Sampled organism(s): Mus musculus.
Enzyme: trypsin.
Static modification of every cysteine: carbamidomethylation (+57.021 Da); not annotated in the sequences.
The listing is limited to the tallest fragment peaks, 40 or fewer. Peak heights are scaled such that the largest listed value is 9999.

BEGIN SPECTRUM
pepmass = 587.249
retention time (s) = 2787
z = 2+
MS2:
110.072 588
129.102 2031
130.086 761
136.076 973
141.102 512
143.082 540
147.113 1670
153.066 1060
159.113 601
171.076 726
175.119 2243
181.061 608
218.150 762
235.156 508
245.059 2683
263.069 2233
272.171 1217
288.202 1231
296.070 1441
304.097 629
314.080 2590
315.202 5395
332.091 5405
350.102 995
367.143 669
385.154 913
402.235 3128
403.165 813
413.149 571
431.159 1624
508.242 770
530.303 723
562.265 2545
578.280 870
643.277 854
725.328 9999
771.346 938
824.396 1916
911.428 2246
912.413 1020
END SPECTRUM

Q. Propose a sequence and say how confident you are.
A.
1. (+27.99)-SM(+15.99)SVYCSPAK: 85%

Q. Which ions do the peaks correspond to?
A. 147.113 -> y1, 218.150 -> y2, 315.202 -> y3, 402.235 -> y4, 562.265 -> y5, 725.328 -> y6, 824.396 -> y7, 911.428 -> y8, 263.069 -> b2, 350.102 -> b3, 129.102 -> y1-H2O, 130.086 -> y1-NH3, 245.059 -> b2-H2O, 332.091 -> b3-H2O, 431.159 -> b4-H2O, 136.076 -> imm(Y)

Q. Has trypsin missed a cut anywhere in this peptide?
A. None were missed.